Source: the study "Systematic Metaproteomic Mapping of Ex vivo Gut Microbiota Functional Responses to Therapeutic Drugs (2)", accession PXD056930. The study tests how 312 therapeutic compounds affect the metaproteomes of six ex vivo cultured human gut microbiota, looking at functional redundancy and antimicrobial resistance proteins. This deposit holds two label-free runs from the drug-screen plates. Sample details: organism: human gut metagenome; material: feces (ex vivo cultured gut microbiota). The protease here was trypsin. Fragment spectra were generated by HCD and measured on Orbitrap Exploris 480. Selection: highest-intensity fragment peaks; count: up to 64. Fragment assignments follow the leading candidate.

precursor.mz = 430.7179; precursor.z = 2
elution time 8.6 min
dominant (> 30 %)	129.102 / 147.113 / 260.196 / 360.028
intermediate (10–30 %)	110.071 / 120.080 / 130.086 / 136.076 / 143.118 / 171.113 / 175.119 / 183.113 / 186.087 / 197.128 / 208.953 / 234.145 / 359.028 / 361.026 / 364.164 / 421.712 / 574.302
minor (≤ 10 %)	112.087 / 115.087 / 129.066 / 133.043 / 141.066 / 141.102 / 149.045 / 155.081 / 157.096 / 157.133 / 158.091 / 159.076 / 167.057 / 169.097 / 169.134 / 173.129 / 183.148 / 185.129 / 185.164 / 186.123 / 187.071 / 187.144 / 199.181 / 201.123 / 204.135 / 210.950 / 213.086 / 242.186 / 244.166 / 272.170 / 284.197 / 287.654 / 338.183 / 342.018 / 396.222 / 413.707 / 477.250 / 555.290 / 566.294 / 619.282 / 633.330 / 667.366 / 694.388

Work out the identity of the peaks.
147.113 y1
364.164 y3
477.250 y4
574.302 y5
287.654 y5++
186.087 b2
129.102 y1-H2O
130.086 y1-NH3
158.091 a2
421.712 precursor-H2O++
133.043 Imm-C(cam)

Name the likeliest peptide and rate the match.
1) QGTPIGC(cam)K (strong, 95%)

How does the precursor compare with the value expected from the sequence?
The deviation from the calculated m/z of 430.7184 is -1.1 ppm.

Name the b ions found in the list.
b2.